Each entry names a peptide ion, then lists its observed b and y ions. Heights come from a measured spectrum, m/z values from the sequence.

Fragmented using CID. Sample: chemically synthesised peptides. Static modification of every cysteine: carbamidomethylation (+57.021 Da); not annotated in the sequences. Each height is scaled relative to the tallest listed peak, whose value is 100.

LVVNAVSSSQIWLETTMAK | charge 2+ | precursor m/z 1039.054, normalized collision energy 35
349.190 2 y3
426.271 1 b4
450.238 4 y4
497.308 10 b5
551.286 17 y5
596.377 12 b6
654.337 2 y11++
680.328 20 y6
683.409 4 b7
770.441 4 b8
793.412 28 y7
826.422 1 y15++
857.473 5 b9
883.443 3 y16++
932.977 8 y17++
979.492 65 y8
982.512 3 y18++
985.531 13 b10
1092.576 30 y9
1098.615 32 b11
1220.634 23 y10
1284.695 15 b12
1307.666 35 y11
1394.698 36 y12
1397.779 13 b13
1481.730 100 y13
1526.821 12 b14
1580.799 30 y14
1627.869 5 b15
1651.836 6 y15
1728.917 3 b16
1765.879 4 y16
1859.957 3 b17
1930.994 3 b18

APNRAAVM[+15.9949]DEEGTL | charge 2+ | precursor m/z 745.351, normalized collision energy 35
233.150 1 y2
290.171 2 y3
419.214 3 y4
439.241 5 b4
471.727 3 b9++
510.278 7 b5
536.248 3 b10++
548.256 3 y5
581.315 19 b6
600.769 16 b11++
629.280 16 b12++
661.306 8 y12++
663.283 10 y6
680.384 100 b7
709.833 10 y13++
810.319 14 y7
827.419 18 b8
909.387 10 y8
942.446 14 b9
980.424 3 y9
1051.461 2 y10
1071.489 17 b10
1200.531 14 b11
1257.553 9 b12

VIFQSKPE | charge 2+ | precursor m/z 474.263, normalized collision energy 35
148.060 1 y1
213.160 33 b2
245.113 28 y2
360.228 10 b3
368.187 74 y6++
373.208 8 y3
400.737 1 b7++
424.729 3 y7++
460.240 22 y4
488.287 5 b4
575.319 7 b5
588.299 14 y5
703.414 21 b6
735.367 100 y6
848.451 2 y7

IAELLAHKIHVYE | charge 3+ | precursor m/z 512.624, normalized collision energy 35
185.128 8 b2
311.124 5 y2
314.171 2 b3
427.255 2 b4
495.311 6 b9++
498.767 6 y8++
540.339 1 b5
547.251 1 y4
555.309 7 y9++
563.840 5 b10++
611.851 19 y10++
613.374 14 b11++
660.335 3 y5
676.372 76 y11++
694.906 12 b12++
711.891 100 y12++
788.430 2 y6
925.489 2 y7

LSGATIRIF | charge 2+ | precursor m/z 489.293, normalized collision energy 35
166.086 18 y1
201.123 35 b2
258.145 7 b3
274.681 2 y4++
279.170 30 y2
325.205 3 y5++
329.182 25 b4
350.211 15 b7++
360.724 3 y6++
389.235 4 y7++
406.753 55 b8++
430.230 14 b5
432.751 11 y8++
435.271 29 y3
543.314 8 b6
548.355 48 y4
649.403 84 y5
699.415 42 b7
720.440 11 y6
777.462 100 y7
812.499 41 b8
864.494 24 y8

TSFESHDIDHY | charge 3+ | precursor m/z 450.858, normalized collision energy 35
182.081 7 y1
189.087 13 b2
319.140 1 y2
336.155 2 b3
434.167 2 y3
443.688 8 y7++
508.209 10 y8++
547.251 1 y4
581.744 100 y9++
585.247 9 b10++
625.260 30 y10++
662.278 2 y5
689.289 4 b6

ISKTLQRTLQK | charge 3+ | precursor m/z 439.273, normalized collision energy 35
147.113 2 y1
201.123 4 b2
387.235 1 y6++
414.259 1 b7++
430.266 4 b4
443.777 2 y7++
494.301 19 y8++
521.324 3 b9++
558.348 58 y9++
585.354 10 b10++
601.864 100 y10++

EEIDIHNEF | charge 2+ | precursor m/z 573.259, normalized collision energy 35
166.086 8 y1
259.092 11 b2
295.129 1 y2
372.177 4 b3
387.674 1 y6++
409.172 4 y3
444.217 36 y7++
487.203 5 b4
490.720 10 b8++
546.231 83 y4
600.288 5 b5
659.315 37 y5
737.346 3 b6
774.342 100 y6
851.389 2 b7
887.426 29 y7
980.432 9 b8

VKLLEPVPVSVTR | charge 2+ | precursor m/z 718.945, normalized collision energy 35
228.171 3 b2
341.255 4 b3
454.339 5 b4
462.267 2 y4
583.381 26 b5
605.364 2 y11++
658.388 10 y6
669.411 7 y12++
757.457 2 y7
779.503 6 b7
854.509 100 y8
975.624 1 b9
983.552 31 y9
1096.636 19 y10
1209.720 20 y11

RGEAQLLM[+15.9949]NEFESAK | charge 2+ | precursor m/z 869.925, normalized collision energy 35
305.182 25 y3
542.268 25 b5
579.782 25 b10++
581.293 50 y5
655.352 50 b6
768.436 100 b7
824.378 25 y7
915.472 50 b8
1158.557 75 b10
1305.626 25 b11
1434.668 75 b12
1592.737 50 b14

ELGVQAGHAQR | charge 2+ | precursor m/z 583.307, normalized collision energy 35
175.119 5 y1
243.134 3 b2
300.155 7 b3
303.178 12 y2
320.170 1 y6++
374.215 26 y3
384.199 9 y7++
399.224 6 b4
433.733 12 y8++
462.244 75 y9++
496.251 2 b10++
511.274 22 y4
527.282 7 b5
568.295 71 y5
598.320 4 b6
639.332 83 y6
655.341 3 b7
767.391 100 y7
792.400 11 b8
863.437 9 b9
866.459 4 y8
923.481 21 y9
991.496 9 b10